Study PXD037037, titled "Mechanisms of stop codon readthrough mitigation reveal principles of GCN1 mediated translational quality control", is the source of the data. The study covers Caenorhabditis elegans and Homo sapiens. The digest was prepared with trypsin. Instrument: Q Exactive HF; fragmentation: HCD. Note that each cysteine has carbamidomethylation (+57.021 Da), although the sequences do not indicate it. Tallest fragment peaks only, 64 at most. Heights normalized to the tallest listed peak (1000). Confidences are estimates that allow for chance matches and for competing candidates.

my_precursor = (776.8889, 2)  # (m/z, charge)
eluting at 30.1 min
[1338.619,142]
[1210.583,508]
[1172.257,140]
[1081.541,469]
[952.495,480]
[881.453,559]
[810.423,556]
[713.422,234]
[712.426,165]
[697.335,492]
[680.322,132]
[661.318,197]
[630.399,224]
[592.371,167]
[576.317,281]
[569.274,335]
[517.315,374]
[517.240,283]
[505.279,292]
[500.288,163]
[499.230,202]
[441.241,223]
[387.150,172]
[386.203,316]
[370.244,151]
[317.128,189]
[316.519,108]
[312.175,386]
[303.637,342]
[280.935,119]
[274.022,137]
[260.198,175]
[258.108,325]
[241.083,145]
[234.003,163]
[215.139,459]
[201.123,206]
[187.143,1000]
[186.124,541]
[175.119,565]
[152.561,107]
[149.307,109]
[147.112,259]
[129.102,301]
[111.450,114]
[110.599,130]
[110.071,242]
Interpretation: TLQEEAAIQQEHR
Confidence: near certain, 99%
Mods: none
Formula: C64H105N21O24
Calculated monoisotopic mass: 1551.7641 Da
Bond coverage: 10 of 12
Taxon: Homo sapiens
Specificity: one end was not made by the enzyme
Ion assignments:
- immonium H, 110.07
- y1, 175.12
- a2, 187.14
- b2, 215.14
- internal-QE, 258.11
- y2, 312.18
- internal-QEE, 387.15
- y7(2+), 441.24
- y4, 569.27
- y11-17(2+), 661.32
- y5-17, 680.32
- y5, 697.34
- y6, 810.42
- y7, 881.45
- y8, 952.50
- y9, 1081.54
- y10, 1210.58
- y11, 1338.62